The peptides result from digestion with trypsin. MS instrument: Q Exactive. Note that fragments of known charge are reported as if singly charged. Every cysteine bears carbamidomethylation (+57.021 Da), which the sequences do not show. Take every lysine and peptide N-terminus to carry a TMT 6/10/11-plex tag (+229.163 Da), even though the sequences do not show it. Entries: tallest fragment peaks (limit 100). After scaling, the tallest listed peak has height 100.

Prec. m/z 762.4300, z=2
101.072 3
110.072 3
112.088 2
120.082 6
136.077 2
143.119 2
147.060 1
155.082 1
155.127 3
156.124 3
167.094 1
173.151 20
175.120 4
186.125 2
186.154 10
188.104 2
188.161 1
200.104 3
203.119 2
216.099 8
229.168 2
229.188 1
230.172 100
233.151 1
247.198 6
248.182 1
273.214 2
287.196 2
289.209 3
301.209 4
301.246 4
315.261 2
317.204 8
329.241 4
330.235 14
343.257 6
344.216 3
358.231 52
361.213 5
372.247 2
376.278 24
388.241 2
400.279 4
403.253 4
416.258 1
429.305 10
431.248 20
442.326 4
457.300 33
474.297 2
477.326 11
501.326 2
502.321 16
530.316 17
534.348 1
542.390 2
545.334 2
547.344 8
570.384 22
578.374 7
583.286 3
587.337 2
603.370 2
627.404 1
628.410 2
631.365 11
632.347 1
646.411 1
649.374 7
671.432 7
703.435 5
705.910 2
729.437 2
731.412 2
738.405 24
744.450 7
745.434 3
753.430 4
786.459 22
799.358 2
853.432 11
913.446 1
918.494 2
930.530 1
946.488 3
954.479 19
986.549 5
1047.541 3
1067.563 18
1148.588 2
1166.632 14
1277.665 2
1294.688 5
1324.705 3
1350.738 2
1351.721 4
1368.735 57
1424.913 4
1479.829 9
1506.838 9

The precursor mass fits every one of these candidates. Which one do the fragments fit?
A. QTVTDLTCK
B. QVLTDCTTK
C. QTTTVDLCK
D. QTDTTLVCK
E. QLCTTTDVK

Answer: B (QVLTDCTTK). Matching b and y ions: 4 for A, 16 for B, 4 for C, 4 for D and 4 for E.

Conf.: almost certain, 99%
Peak annotations: 101.072 imm. Q | 230.172 tag ion | 330.235 a1 | 358.231 b1 | 376.278 y1 | 429.305 a2 | 457.300 b2 | 477.326 y2 | 542.390 a3 | 570.384 b3 | 578.374 y3 | 671.432 b4 | 738.405 y4 | 753.430 precursor-18^2+ | 786.459 b5 | 853.432 y5 | 918.494 a6 | 946.488 b6 | 954.479 y6 | 1047.541 b7 | 1067.563 y7 | 1148.588 b8 | 1166.632 y8